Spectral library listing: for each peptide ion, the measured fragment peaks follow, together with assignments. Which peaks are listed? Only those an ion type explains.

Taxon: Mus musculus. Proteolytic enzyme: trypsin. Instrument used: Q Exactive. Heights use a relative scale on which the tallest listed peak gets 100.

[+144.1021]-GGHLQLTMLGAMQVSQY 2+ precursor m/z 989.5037
x=101.071; abundance=15; label=imm Q
x=104.053; abundance=17; label=imm M
x=110.071; abundance=29; label=imm H
x=136.075; abundance=21; label=imm Y
x=145.109; abundance=29; label=intact tag
x=216.097; abundance=24; label=internal SQ
x=260.106; abundance=26; label=internal MQ
x=292.129; abundance=22; label=y2-H2O+
x=293.113; abundance=17; label=y2-NH3+
x=368.216; abundance=40; label=a3+
x=396.212; abundance=71; label=b3+
x=481.301; abundance=29; label=a4+
x=482.762; abundance=23; label=b8-H2O++
x=491.768; abundance=18; label=b8++
x=509.296; abundance=58; label=b4+
x=576.821; abundance=43; label=b10++
x=637.354; abundance=100; label=b5+
x=750.437; abundance=43; label=b6+
x=833.476; abundance=55; label=b7-H2O+
x=851.487; abundance=27; label=b7+
x=964.513; abundance=15; label=b8-H2O+
x=982.530; abundance=22; label=b8+
x=1152.632; abundance=18; label=b10+
x=1223.664; abundance=16; label=b11+
P(correct): 99%

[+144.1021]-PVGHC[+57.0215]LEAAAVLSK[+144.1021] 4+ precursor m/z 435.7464
x=133.043; abundance=7; label=imm C(cam)
x=145.108; abundance=14; label=intact tag
x=291.215; abundance=62; label=y1+
x=348.174; abundance=61; label=b5++
x=378.247; abundance=96; label=y2+
x=404.716; abundance=29; label=b6++
x=469.238; abundance=94; label=b7++
x=473.321; abundance=5; label=y3-H2O+
x=491.331; abundance=32; label=y3+
x=495.751; abundance=6; label=b8-H2O++
x=504.757; abundance=100; label=b8++
x=507.317; abundance=6; label=a4+
x=535.311; abundance=23; label=b4+
x=540.275; abundance=19; label=b9++
x=695.342; abundance=9; label=b5+
P(correct): 99%

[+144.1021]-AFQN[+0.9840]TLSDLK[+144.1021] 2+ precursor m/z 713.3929
x=120.081; abundance=11; label=imm F
x=145.108; abundance=33; label=intact tag
x=188.149; abundance=13; label=a1+
x=216.145; abundance=19; label=b1+
x=291.215; abundance=62; label=y1+
x=363.215; abundance=13; label=b2+
x=404.299; abundance=100; label=y2+
x=463.278; abundance=7; label=a3+
x=491.274; abundance=18; label=b3+
x=519.327; abundance=12; label=y3+
x=606.301; abundance=36; label=b4+
x=606.359; abundance=23; label=y4+
x=689.338; abundance=10; label=b5-H2O+
x=707.348; abundance=10; label=b5+
x=719.442; abundance=9; label=y5+
x=820.496; abundance=21; label=y6+
x=935.519; abundance=14; label=y7+
x=1022.493; abundance=10; label=b8+
x=1046.553; abundance=6; label=y8-NH3+
x=1063.576; abundance=5; label=y8+
x=1210.644; abundance=9; label=y9+
P(correct): 99%